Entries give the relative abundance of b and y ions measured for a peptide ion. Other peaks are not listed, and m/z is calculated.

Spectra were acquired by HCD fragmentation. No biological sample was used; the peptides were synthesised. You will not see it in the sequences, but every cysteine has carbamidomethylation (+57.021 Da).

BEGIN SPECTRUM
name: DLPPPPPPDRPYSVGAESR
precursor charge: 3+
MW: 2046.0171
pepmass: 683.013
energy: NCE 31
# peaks
175.119	29 = y1,
229.118	23 = b2,
262.151	22 = y2,
326.171	6 = b3,
391.194	1 = y3,
423.224	6 = b4,
519.252	5 = y5,
541.785	4 = b10^2+,
561.289	7 = y10^2+,
590.311	2 = b11^2+,
617.329	1 = b6,
618.321	8 = y6,
667.328	8 = y12^2+,
705.353	8 = y7,
715.359	1 = b13^2+,
715.855	36 = y13^2+,
764.381	34 = y14^2+,
764.893	24 = b14^2+,
793.404	1 = b15^2+,
812.908	100 = y15^2+,
861.434	61 = y16^2+,
909.960	10 = y17^2+,
965.469	4 = y9,
1527.755	1 = y14
END SPECTRUM

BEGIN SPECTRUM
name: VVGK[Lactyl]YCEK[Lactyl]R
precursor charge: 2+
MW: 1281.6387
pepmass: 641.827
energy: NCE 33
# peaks
175.119	59 = y1,
199.144	100 = b2,
256.166	9 = b3,
375.235	54 = y2,
456.282	12 = b4,
504.278	33 = y3,
542.758	26 = y7^2+,
619.345	6 = b5,
1084.509	45 = y7
END SPECTRUM

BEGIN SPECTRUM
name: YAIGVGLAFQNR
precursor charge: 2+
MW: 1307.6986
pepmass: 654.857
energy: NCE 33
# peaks
175.119	11 = y1,
235.108	39 = b2,
289.162	4 = y2,
348.192	5 = b3,
405.213	10 = b4,
417.220	5 = y3,
561.303	1 = b6,
564.289	16 = y4,
635.326	31 = y5,
748.410	15 = y6,
805.432	100 = y7,
904.500	18 = y8,
961.521	86 = y9,
1074.605	22 = y10,
1145.643	6 = y11
END SPECTRUM

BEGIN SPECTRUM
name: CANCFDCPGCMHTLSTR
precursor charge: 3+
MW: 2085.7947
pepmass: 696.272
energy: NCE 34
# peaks
175.119	31 = y1,
232.075	37 = b2,
276.167	5 = y2,
346.118	30 = b3,
357.698	6 = y6^2+,
363.199	22 = y3,
476.283	23 = y4,
503.234	4 = y8^2+,
506.149	8 = b4,
531.745	16 = y9^2+,
577.330	49 = y5,
580.271	75 = y10^2+,
660.286	24 = y11^2+,
714.389	41 = y6,
717.800	10 = y12^2+,
791.334	10 = y13^2+,
845.430	24 = y7,
871.349	4 = y14^2+,
928.371	3 = y15^2+,
1005.460	18 = y8,
1062.482	24 = y9,
1159.535	100 = y10,
1319.565	18 = y11,
1434.592	13 = y12,
1581.661	9 = y13
END SPECTRUM

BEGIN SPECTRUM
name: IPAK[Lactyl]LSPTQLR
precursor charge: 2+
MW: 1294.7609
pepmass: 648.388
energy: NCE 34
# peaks
175.119	64 = y1,
211.144	21 = b2,
282.181	10 = b3,
288.203	8 = y2,
351.201	3 = y6^2+,
482.297	36 = b4,
507.801	6 = y8^2+,
517.309	3 = y4,
543.319	4 = y9^2+,
591.846	91 = y10^2+,
595.381	5 = b5,
614.362	57 = y5,
682.413	3 = b6,
701.394	100 = y6,
814.478	99 = y7,
1014.594	45 = y8,
1085.631	68 = y9,
1182.684	17 = y10
END SPECTRUM

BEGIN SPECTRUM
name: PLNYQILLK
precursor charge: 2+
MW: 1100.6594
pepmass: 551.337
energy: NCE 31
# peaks
147.113	49 = y1,
211.144	77 = b2,
260.197	38 = y2,
325.187	37 = b3,
373.281	25 = y3,
389.247	1 = y6^2+,
486.365	14 = y4,
488.250	11 = b4,
502.811	2 = y8^2+,
614.424	18 = y5,
616.309	21 = b5,
729.393	29 = b6,
777.487	27 = y6,
842.477	12 = b7,
891.530	100 = y7,
955.561	3 = b8,
1004.614	50 = y8
END SPECTRUM

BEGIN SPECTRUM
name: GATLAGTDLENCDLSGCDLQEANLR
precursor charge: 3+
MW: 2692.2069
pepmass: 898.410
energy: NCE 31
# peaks
129.066	8 = b2,
175.119	56 = y1,
230.114	69 = b3,
288.203	25 = y2,
343.198	23 = b4,
365.696	2 = y6^2+,
402.246	49 = y3,
414.235	20 = b5,
422.238	1 = y7^2+,
471.256	7 = b6,
473.283	72 = y4,
559.767	9 = y9^2+,
588.277	2 = y10^2+,
602.326	100 = y5,
687.331	8 = b8,
730.384	83 = y6,
800.415	2 = b9,
825.864	2 = y14^2+,
843.468	37 = y7,
929.457	3 = b10,
958.495	34 = y8,
1043.500	14 = b11,
1111.986	2 = y19^2+,
1118.526	20 = y9,
1175.547	67 = y10,
1203.531	4 = b12,
1262.579	65 = y11,
1318.558	12 = b13,
1375.663	7 = y12,
1490.690	1 = y13,
1518.674	3 = b15,
1764.764	1 = y15
END SPECTRUM

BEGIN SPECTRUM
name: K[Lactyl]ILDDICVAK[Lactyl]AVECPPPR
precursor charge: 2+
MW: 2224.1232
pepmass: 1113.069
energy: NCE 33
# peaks
175.119	15 = y1,
272.172	8 = y2,
314.207	64 = b2,
369.224	14 = y3,
427.292	24 = b3,
466.277	100 = y4,
542.318	11 = b4,
657.345	31 = b5,
770.429	8 = b6,
1683.819	16 = y14,
1798.846	9 = y15
END SPECTRUM

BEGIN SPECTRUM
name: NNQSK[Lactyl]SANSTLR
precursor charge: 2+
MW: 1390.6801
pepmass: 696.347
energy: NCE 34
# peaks
175.119	52 = y1,
229.093	19 = b2,
288.203	8 = y2,
357.152	12 = b3,
389.251	7 = y3,
476.283	16 = y4,
590.326	21 = y5,
661.363	31 = y6,
748.395	100 = y7,
948.511	47 = y8,
1035.543	84 = y9,
1163.601	24 = y10
END SPECTRUM

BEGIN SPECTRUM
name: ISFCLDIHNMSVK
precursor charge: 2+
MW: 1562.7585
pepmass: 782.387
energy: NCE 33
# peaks
147.113	56 = y1,
201.123	48 = b2,
246.181	19 = y2,
333.213	24 = y3,
348.192	11 = b3,
464.254	18 = y4,
508.222	14 = b4,
528.779	12 = y9^2+,
578.297	54 = y5,
608.794	38 = y10^2+,
682.328	36 = y11^2+,
715.356	90 = y6,
725.844	30 = y12^2+,
736.333	16 = b6,
828.440	45 = y7,
943.467	100 = y8,
986.476	8 = b8,
1056.551	89 = y9,
1100.519	8 = b9,
1216.581	53 = y10,
1363.650	17 = y11,
1450.682	17 = y12
END SPECTRUM

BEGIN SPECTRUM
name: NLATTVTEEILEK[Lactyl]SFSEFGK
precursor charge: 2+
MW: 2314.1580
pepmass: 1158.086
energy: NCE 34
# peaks
147.113	16 = y1,
204.134	29 = y2,
228.134	100 = b2,
299.171	66 = b3,
351.203	50 = y3,
400.219	14 = b4,
480.245	17 = y4,
501.267	5 = b5,
567.277	42 = y5,
600.335	5 = b6,
714.346	28 = y6,
801.378	60 = y7,
959.468	5 = b9,
1001.494	36 = y8,
1130.536	30 = y9,
1243.620	40 = y10,
1356.705	16 = y11,
1485.747	8 = y12,
1614.790	10 = y13,
1715.837	16 = y14,
1814.906	6 = y15
END SPECTRUM

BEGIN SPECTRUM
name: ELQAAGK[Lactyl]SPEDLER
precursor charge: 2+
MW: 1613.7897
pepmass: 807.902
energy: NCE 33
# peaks
175.119	12 = y1,
243.134	5 = b2,
304.162	4 = y2,
371.193	17 = b3,
417.246	21 = y3,
442.230	10 = b4,
513.267	4 = b5,
532.273	8 = y4,
570.288	2 = b6,
661.315	2 = y5,
758.368	45 = y6,
770.404	2 = b7,
845.400	67 = y7,
1045.516	20 = y8,
1102.537	100 = y9,
1173.575	64 = y10,
1244.612	52 = y11,
1372.670	7 = y12
END SPECTRUM

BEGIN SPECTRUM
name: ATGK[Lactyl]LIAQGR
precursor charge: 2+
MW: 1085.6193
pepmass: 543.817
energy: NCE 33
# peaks
173.092	7 = b2,
175.119	4 = y1,
232.140	7 = y2,
272.160	1 = b5^2+,
360.199	8 = y3,
429.264	2 = y7^2+,
430.230	7 = b4,
431.236	36 = y4,
508.298	1 = y9^2+,
543.314	3 = b5,
544.320	100 = y5,
656.398	1 = b6,
657.404	59 = y6,
857.520	7 = y7,
912.515	16 = b9,
914.542	25 = y8,
1015.589	1 = y9
END SPECTRUM

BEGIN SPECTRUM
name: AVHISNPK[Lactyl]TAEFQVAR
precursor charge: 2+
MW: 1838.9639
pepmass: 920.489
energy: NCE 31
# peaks
171.113	1 = b2,
175.119	5 = y1,
246.156	1 = y2,
308.172	33 = b3,
345.224	2 = y3,
421.256	6 = b4,
461.243	1 = y8^2+,
473.283	1 = y4,
508.288	4 = b5,
609.828	1 = y10^2+,
620.352	5 = y5,
622.331	3 = b6,
666.849	1 = y11^2+,
748.381	1 = b13^2+,
749.394	2 = y6,
797.915	1 = b14^2+,
820.431	2 = y7,
835.436	5 = y14^2+,
919.500	1 = b8,
921.479	100 = y8,
1020.547	1 = b9,
1091.584	1 = b10,
1121.595	2 = y9,
1218.648	12 = y10,
1220.627	4 = b11,
1332.691	4 = y11,
1419.723	14 = y12,
1532.807	5 = y13
END SPECTRUM